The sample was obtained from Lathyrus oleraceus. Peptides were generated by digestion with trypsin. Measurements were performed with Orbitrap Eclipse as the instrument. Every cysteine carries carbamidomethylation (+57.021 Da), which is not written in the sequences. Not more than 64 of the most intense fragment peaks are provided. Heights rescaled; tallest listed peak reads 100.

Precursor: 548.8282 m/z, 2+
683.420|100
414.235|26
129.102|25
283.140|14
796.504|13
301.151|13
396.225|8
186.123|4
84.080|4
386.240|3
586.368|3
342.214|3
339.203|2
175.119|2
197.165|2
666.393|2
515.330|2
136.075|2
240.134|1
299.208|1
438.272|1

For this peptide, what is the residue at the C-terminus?
Arginine, i.e. R.

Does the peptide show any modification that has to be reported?
No, nothing to report.

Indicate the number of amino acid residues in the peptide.
11 residues.

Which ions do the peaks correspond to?
175.119 y(1) +R, 515.330 y(5), 586.368 y(6) +A, 683.420 y(7) +P, 342.214 y(7)++, 796.504 y(8) +I, 301.151 b(3) +DGK, 414.235 b(4) +I, 666.393 y(7)-NH3, 283.140 b(3)-H2O, 396.225 b(4)-H2O, 386.240 a(4), 186.123 int. GK, 240.134 int. PAA, 299.208 int. GKI, 339.203 int. PAAV, 438.272 int. PAAVV, 84.080 immonium K-NH3

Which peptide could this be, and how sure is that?
DGKIPAAVVAR [secure]

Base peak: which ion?
Peak at m/z 683.420, assigned y(7): the last 7 residues (PAAVVAR), charge 1+.

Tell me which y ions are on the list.
y1, y5, y6, y7 and y8.